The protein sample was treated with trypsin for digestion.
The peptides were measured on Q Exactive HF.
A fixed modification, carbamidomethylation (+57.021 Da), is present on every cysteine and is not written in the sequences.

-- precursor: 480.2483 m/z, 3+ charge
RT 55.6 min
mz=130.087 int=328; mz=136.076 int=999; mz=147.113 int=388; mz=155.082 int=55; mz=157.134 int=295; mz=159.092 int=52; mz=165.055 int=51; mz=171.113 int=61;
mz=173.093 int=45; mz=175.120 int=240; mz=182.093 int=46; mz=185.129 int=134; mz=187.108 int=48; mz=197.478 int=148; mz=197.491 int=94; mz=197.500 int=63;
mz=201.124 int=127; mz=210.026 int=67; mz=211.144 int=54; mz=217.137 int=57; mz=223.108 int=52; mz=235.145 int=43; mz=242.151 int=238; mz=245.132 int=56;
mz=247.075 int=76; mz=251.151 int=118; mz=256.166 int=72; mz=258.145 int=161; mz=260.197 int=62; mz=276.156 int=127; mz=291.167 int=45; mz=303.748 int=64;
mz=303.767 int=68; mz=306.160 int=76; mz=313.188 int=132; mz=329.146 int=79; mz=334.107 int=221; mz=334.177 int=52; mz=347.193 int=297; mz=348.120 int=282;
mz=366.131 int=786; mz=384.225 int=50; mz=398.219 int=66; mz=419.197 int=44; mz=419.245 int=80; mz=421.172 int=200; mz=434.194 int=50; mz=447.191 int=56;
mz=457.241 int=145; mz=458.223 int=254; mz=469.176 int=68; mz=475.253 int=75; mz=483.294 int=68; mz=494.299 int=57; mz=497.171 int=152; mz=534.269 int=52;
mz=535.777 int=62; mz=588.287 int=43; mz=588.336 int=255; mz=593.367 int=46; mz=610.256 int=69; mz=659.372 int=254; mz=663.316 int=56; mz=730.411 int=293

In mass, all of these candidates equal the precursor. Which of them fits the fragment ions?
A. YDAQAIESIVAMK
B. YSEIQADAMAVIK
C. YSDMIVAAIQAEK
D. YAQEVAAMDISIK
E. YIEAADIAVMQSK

Option: C; peptide: YSDMIVAAIQAEK.

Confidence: 0.99
What each peak is: immonium Y at 136.076; b3 at 366.131; y1 at 147.113; y1-NH3 at 130.087; y3 at 347.193; internal AI-CO at 157.134; y7 at 730.411; b3-H2O at 348.120; y5 at 588.336; y4-NH3 at 458.223; y6 at 659.372; internal IQ at 242.151; internal SDM at 334.107; y2-H2O at 258.145; b4 at 497.171; y4-H2O at 457.241; internal AI at 185.129; internal AIQ at 313.188; y2 at 276.156; internal QAE at 329.146; internal DM at 247.075; y4 at 475.253; internal AAI at 256.166; b5 at 610.256; a4 at 469.176; internal VA at 171.113; internal MI-CO at 217.137; internal MI at 245.132; internal SDMI at 447.191; a2 at 223.108; internal AAIQ at 384.225